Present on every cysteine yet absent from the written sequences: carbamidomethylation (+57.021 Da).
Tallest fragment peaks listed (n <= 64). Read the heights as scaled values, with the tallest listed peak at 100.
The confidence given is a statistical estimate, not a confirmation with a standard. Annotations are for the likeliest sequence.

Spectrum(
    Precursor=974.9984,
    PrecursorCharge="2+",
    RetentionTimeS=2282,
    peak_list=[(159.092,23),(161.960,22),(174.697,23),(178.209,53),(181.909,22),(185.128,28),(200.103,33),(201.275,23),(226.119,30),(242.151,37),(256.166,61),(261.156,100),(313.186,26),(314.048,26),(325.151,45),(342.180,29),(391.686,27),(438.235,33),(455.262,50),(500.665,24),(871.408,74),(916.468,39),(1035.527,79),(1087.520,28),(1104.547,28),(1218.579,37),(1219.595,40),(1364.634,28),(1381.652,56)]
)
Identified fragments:
ion	m/z
y2 +NK	261.16
y8	916.47
y10 +ST	1104.55
y11 +N	1218.58
y12 +Y	1381.65
b3 +AAL	256.17
b5 +QA	455.26
y10-NH3	1087.52
y12-NH3	1364.63
b5-NH3	438.24
int(AL)	185.13
int(QA)	200.10
int(LQ)	242.15
int(ALQ)	313.19
imm W	159.09
Best candidate: AALQALYNSTNGANWINK
Estimated confidence: 90%
PTMs: none
Elemental formula: C86H133N25O27
Monoisotopic mass: 1947.9803 Da
Backbone bonds with an ion: 7 of 17
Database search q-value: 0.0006
Protein: Two component regulator three Y domain protein (Fjoh_0602, A5FMD2)
Location: 105-122
Organism: Flavobacterium johnsoniae
Order taken from the database: A1-L3, Q4-A5, S9-T10, N11-I16, N17-K18

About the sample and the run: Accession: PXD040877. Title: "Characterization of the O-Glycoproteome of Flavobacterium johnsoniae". Biological source: Flavobacterium johnsoniae UW101. Conditions of this sample: strain: UW101; extract: SDS-PAGE gel bands, trypsin digest. Enzyme used for proteolysis: trypsin. MS instrument: Orbitrap Fusion Lumos.